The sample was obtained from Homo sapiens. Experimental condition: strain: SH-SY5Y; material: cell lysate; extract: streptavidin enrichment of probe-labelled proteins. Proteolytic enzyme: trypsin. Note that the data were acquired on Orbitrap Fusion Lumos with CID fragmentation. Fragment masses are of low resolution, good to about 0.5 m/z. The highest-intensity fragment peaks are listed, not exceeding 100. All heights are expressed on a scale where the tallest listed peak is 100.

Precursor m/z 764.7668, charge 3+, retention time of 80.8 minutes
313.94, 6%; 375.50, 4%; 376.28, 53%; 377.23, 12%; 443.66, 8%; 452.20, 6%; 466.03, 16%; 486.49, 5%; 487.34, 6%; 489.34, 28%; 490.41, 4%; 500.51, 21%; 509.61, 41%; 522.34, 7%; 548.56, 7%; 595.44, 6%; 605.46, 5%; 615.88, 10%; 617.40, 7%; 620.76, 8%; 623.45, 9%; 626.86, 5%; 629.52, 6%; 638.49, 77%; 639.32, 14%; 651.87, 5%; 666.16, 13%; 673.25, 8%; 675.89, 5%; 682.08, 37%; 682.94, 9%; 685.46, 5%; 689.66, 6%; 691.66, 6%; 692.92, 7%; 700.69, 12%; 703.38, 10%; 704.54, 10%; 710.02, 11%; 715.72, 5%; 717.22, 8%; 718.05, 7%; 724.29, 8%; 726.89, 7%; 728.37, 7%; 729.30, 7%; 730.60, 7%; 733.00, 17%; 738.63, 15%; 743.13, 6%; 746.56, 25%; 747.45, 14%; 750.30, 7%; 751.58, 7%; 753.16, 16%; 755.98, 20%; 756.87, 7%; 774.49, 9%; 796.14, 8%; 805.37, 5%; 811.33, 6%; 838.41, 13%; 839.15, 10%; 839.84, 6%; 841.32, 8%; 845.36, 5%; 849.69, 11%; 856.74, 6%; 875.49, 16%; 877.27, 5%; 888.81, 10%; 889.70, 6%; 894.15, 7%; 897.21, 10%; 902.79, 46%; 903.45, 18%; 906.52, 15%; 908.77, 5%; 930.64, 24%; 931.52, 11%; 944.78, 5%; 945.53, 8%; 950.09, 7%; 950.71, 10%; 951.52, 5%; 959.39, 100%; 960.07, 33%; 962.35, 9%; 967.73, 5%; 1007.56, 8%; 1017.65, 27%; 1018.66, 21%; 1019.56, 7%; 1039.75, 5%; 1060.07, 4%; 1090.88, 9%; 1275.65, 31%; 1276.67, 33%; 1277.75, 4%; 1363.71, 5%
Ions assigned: y1 at 376.28, y2 at 489.34, y3 at 617.40, y4 at 746.56, y5 at 875.49, y9 at 1275.65, y9²⁺ at 638.49, y10²⁺ at 682.08, y11²⁺ at 738.63, b4 at 703.38, b7 at 930.64, b7²⁺ at 466.03, b8 at 1017.65, b8²⁺ at 509.61, b11²⁺ at 666.16, b14²⁺ at 838.41, b15²⁺ at 902.79, b16²⁺ at 959.39, y6-NH3 at 945.53, b4-H2O at 685.46, b8-H2O²⁺ at 500.51, y1 M+1 at 377.23, y2 M+1 at 490.41, y4 M+1 at 747.45, b7 M+1 at 931.52, b8 M+1 at 1018.66
Assignment: K[+229.1629]VFVGGLSPDTSEEQIK[+229.1629] 0.90; or [+229.1629]-KVFVGGLSPDTSEEQIK[+229.1629] 0.10
Modified residues: a TMT 6/10/11-plex tag on K1 and a TMT 6/10/11-plex tag on K17
Calculated mass: 2291.2779 Da
Mass error: +0.3 ppm
Backbone bonds with an ion: 10 of 16
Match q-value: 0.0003
Protein match: Heterogeneous nuclear ribonucleoprotein D-like (HNRNPDL, O14979)
Organism: Homo sapiens
Residues whose order the peaks leave open: K1-V4, P9-T11